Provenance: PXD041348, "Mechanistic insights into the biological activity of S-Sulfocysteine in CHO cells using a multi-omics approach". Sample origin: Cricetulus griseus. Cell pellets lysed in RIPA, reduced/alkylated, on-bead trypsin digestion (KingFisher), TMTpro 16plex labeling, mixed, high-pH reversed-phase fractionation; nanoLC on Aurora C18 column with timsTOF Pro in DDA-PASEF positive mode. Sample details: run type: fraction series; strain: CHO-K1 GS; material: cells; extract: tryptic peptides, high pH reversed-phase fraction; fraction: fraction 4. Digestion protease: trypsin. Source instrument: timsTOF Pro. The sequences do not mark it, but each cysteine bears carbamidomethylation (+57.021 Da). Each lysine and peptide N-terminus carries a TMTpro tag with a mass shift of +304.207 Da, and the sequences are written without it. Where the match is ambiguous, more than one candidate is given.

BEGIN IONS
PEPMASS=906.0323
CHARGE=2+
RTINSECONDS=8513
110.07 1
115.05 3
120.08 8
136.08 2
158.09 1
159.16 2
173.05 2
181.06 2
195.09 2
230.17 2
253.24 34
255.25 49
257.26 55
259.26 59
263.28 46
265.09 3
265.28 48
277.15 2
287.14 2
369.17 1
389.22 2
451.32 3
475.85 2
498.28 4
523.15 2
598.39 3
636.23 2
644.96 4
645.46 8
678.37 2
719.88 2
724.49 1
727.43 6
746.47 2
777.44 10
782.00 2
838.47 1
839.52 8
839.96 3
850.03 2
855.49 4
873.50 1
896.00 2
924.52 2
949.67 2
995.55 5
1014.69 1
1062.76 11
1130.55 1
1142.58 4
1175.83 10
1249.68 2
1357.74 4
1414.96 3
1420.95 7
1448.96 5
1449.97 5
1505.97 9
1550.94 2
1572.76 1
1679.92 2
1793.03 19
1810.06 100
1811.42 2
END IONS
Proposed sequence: KVLLILCGGDD
Conf.: 90%
Modified residues: only the fixed ones
Monoisotopic mass: 1810.0520 Da
Mass error: -1.1 ppm
Protein: Annexin (Anxa4, A0A8C2LTE8)
Position in protein: 309-319
Species: Cricetulus griseus
Precursor neutral mass: 1810.050 Da
Explained peaks:
ion	m/z
y5	523.15
y6	636.23
b6++	644.96
b9++	782.00
b10++	839.52
b3	949.67
b4	1062.76
b5	1175.83
a7	1420.95
b7	1448.96
b7 iso1	1449.97
b8	1505.97
Likely also present: ATSNVFAM[Oxidation]FDQSQIQEFK [z=3] - y1 451.32, y2 598.39, b4 678.37, y3 727.43, b5 777.44, y4 855.49, b7 995.55, b8 1142.58